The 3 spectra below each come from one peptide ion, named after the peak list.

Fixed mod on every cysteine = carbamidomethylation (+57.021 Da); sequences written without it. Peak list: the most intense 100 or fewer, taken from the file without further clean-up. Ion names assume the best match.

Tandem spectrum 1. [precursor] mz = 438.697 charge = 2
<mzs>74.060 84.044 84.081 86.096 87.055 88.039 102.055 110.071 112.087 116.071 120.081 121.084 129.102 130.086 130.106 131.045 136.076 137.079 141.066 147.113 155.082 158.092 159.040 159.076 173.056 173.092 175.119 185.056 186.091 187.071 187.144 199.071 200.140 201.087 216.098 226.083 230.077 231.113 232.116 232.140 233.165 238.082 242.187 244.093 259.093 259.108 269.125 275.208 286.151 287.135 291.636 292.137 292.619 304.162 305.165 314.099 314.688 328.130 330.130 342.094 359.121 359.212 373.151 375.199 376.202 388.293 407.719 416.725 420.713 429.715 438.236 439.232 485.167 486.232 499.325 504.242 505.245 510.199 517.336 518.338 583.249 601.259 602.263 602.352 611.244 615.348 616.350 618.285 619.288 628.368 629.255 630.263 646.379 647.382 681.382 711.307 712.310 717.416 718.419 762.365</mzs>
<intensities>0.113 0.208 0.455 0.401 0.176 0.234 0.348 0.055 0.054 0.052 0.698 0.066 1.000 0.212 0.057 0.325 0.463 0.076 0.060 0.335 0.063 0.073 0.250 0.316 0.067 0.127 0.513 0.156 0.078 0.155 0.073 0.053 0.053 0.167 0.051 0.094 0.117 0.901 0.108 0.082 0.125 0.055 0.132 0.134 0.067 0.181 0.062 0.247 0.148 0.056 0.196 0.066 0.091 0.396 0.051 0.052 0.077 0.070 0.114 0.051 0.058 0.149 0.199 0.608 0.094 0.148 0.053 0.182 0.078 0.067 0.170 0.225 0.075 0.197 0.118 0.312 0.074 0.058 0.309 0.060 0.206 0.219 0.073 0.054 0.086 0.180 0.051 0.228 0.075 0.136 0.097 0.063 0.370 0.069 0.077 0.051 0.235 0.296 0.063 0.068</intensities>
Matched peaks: 175.119 (y1 +R), 304.162 (y2 +E), 375.199 (y3 +A), 504.242 (y4 +E), 618.285 (y5 +N), 259.108 (b2 +[Glu->pyro-Glu]-EF), 373.151 (b3 +N), 158.092 (y1-NH3), 286.151 (y2-H2O), 287.135 (y2-NH3), 486.232 (y4-H2O), 601.259 (y5-NH3), 485.167 (b4-NH3), 84.044 (a1), 231.113 (a2), 330.130 (internal EAE), 87.055 (N immonium), 102.055 (E immonium), 112.087 (R-NH3 immonium), 120.081 (F immonium), 121.084 (F immonium isotope), 232.116 (a2 isotope), 305.165 (y2 isotope), 376.202 (y3 isotope), 505.245 (y4 isotope), 602.263 (y5-NH3 isotope), 619.288 (y5 isotope)
Putative IDs:
#1 [Glu->pyro-Glu]-EFNEAER: high

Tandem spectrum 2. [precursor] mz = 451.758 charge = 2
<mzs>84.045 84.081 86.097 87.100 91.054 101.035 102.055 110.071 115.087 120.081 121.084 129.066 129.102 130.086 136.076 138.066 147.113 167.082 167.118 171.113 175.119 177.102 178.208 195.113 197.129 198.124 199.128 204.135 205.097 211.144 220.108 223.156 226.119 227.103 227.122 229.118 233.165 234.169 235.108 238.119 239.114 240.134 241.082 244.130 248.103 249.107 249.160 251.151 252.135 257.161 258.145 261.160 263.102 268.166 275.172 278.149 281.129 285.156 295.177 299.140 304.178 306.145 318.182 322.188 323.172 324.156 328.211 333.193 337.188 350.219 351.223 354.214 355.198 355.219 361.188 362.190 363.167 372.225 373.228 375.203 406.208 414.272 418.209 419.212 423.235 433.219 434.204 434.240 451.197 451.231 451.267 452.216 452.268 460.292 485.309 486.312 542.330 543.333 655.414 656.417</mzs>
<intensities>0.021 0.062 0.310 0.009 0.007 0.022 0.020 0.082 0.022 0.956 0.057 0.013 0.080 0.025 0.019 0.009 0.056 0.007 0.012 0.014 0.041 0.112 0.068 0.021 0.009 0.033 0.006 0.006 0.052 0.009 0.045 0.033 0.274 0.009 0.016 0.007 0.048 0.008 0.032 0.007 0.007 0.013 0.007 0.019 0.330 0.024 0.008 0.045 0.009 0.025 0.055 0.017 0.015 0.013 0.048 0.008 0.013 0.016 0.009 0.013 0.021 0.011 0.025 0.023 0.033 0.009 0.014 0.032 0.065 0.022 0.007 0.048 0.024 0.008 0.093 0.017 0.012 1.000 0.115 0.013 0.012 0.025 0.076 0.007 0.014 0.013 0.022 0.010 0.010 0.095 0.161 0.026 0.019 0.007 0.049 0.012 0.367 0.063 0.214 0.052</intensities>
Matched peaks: 147.113 (y1 +K), 275.172 (y2 +Q), 372.225 (y3 +P), 485.309 (y4 +I), 542.330 (y5 +G), 655.414 (y6 +L), 328.211 (y6++), 129.102 (y1-H2O), 130.086 (y1-NH3), 257.161 (y2-H2O), 258.145 (y2-NH3), 354.214 (y3-H2O), 355.198 (y3-NH3), 451.267 (precursor++), 171.113 (internal LG), 198.124 (internal PQ-CO), 211.144 (internal IP), 226.119 (internal PQ), 233.165 (internal FL-CO), 261.160 (internal FL), 268.166 (internal GIP), 318.182 (internal FLG), 84.045 (Q-NH3 immonium), 84.081 (K-NH3 immonium), 86.097 (L/I immonium), 120.081 (F immonium), 87.100 (L/I immonium isotope), 121.084 (F immonium isotope), 199.128 (internal PQ-CO isotope), 227.122 (internal PQ isotope), 234.169 (internal FL-CO isotope), 355.219 (y3-H2O isotope), 373.228 (y3 isotope), 486.312 (y4 isotope), 543.333 (y5 isotope), 656.417 (y6 isotope)
Putative IDs:
#1 [Acetyl]-GFLGIPQK with an M+1 precursor: fairly high

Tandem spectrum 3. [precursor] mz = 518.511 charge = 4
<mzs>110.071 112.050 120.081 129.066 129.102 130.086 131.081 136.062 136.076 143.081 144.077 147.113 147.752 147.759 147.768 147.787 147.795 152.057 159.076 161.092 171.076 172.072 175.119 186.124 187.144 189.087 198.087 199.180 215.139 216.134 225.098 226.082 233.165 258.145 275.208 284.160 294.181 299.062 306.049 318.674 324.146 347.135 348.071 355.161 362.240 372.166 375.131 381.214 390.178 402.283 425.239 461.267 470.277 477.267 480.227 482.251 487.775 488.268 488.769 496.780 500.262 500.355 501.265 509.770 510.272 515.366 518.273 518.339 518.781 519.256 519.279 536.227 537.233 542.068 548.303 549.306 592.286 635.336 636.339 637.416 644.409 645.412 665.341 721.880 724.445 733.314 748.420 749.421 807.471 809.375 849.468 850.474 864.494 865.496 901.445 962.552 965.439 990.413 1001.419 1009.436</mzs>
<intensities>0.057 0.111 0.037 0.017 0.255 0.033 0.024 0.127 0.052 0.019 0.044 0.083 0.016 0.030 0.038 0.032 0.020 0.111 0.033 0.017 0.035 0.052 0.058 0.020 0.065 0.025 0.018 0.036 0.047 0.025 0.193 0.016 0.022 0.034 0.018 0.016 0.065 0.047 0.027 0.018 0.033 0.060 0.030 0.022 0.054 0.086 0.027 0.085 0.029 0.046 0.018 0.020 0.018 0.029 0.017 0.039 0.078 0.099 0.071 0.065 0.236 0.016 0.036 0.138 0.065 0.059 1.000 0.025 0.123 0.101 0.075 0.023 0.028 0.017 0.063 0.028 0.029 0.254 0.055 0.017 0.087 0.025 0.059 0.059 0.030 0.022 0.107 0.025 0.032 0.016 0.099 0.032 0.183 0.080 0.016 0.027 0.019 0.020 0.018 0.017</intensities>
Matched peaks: 147.113 (y1 +K), 275.208 (y2 +K), 362.240 (y3 +S), 477.267 (y4 +D), 548.303 (y5 +A), 635.336 (y6 +S), 748.420 (y7 +I), 849.468 (y8 +T), 425.239 (y8++), 962.552 (y9 +L), 159.076 (b2 +TG), 733.314 (b6), 129.102 (y1-H2O), 130.086 (y1-NH3), 990.413 (b9-H2O), 131.081 (a2), 549.306 (y5 isotope), 636.339 (y6 isotope), 749.421 (y7 isotope), 850.474 (y8 isotope)
Putative IDs:
#1 TGKW[Oxidation]EDSTSTLTISADSKK: high

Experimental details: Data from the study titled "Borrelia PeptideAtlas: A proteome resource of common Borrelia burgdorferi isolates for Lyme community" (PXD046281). Material from Borreliella burgdorferi was analysed. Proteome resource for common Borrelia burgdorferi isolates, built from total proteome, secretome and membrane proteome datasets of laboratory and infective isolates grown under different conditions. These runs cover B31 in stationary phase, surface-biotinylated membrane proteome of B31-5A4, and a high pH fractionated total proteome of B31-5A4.